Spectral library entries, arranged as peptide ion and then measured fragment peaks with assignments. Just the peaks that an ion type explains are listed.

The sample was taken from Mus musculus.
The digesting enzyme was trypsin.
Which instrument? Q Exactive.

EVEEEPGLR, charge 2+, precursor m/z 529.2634
84.05 28 Imm-E-H2O
86.10 23 Imm-L/I
102.06 62 a1
112.09 1 Imm-R-NH3
155.08 4 internal PG
158.09 3 y1-NH3
175.12 30 y1
201.12 75 a2
209.09 1 internal EP-H2O
211.11 27 b2-H2O
221.64 18 y4++
227.10 1 internal EP
229.12 16 b2
231.10 4 internal EE-CO
241.08 29 internal EE-H2O
259.09 27 internal EE
268.17 2 internal PGL
271.18 3 y2-NH3
288.20 4 y2
328.20 1 y3-NH3
340.15 12 b3-H2O
345.23 12 y3
358.16 2 b3
425.25 10 y4-NH3
442.28 100 y4
553.31 5 y5-H2O
571.32 23 y5
682.36 5 y6-H2O
700.36 26 y6
811.40 8 y7-H2O
829.40 36 y7
Certainty: 99%

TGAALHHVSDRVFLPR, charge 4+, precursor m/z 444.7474
129.07 7 internal GA
131.08 12 a2
157.13 8 internal AL-CO
159.08 36 b2
175.12 13 y1
185.13 6 internal AL
200.10 15 internal GAA
251.15 10 internal LH
255.15 10 y2-NH3
394.25 15 y6++
454.92 45 y11+++
495.28 9 y8++
516.29 13 y13+++
516.62 24 y13+++ isotope
539.98 11 y14+++
540.31 13 y14+++ isotope
544.82 53 y9++
558.98 16 y15+++
613.34 100 y10++
681.88 44 y11++
682.37 46 y11++ isotope
738.41 13 y12++
Certainty: 99%

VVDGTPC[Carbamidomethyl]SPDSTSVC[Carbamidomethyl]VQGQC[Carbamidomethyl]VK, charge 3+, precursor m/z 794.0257
171.15 51 a2
199.14 16 b2
246.18 12 y2
256.13 8 internal GTP
300.12 10 internal SPD
345.12 50 internal PC[Carbamidomethyl]S
346.12 33 internal GQC[Carbamidomethyl]
373.17 27 internal VDGT
406.21 37 y3
413.21 12 internal VQGQ
444.25 13 a5
454.23 9 b5-H2O
472.24 32 b5
557.21 14 internal PC[Carbamidomethyl]SPD
574.26 11 y5-NH3
591.29 100 y5
702.32 49 y6-NH3
719.35 61 y6
798.34 12 b8-H2O
816.35 12 b8
818.41 57 y7
961.42 13 y8-NH3
978.45 90 y8
1077.52 12 y9
1078.53 13 y9 isotope
1164.55 13 y10
Certainty: 99%

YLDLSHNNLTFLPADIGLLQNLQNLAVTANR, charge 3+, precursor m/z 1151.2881
242.15 6 internal LQ
272.14 4 y2-NH3
284.12 53 internal PAD
289.16 16 y2
360.20 22 y3
392.18 6 b3
397.21 9 internal LPAD
454.23 16 internal PADIG
461.25 100 y4
469.28 5 internal LLQN
560.32 31 y5
567.32 9 internal PADIGL
586.29 8 b10++
631.35 34 y6
744.44 20 y7
843.41 6 b7
858.48 34 y8
969.51 6 y9-NH3
986.54 27 y9
1070.52 22 b9
1099.63 21 y10
1153.56 17 b10-H2O
1171.58 8 b10
1213.66 46 y11
1301.63 17 b11-NH3
1318.64 21 b11
1319.65 22 b11 isotope
1324.70 10 y12-NH3
1341.72 40 y12
1431.74 64 b12
1454.79 23 y13
1714.85 7 b15
Certainty: 99%

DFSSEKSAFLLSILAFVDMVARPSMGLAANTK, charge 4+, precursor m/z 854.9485
235.11 46 a2
247.14 5 internal FV
248.16 28 y2
257.13 4 internal AAN
263.10 21 b2
296.20 9 internal LLS-H2O
314.21 9 internal LLS
332.20 8 internal AFL
345.18 7 y3-NH3
350.14 5 b3
362.20 22 y3
416.22 6 y4-NH3
433.24 18 y4
500.23 10 b9++
504.28 16 y5
556.76 17 b10++
557.28 10 internal PSMGLA
573.31 9 y11++
608.83 8 y12++
647.82 36 b12-H2O++
658.36 7 y13++
704.36 9 b13-H2O++
704.86 11 b13-NH3++
723.88 25 y14++
781.39 35 y15++
781.89 42 y15++ isotope
830.93 32 y16++
831.43 38 y16++ isotope
852.38 20 b8
904.47 77 y17++
939.99 68 y18++
940.48 100 y18++ isotope
989.51 32 y10
996.53 53 y19++
999.44 46 b9
1096.57 19 y21++
1112.54 35 b10
1205.62 8 b22-H2O++
1216.65 10 y12
1225.62 10 b11
1294.63 39 b12-H2O
1295.64 59 b12-H2O isotope
1312.65 22 b12
1446.74 9 y14
1492.75 10 b28++
1561.79 8 y15
Certainty: 99%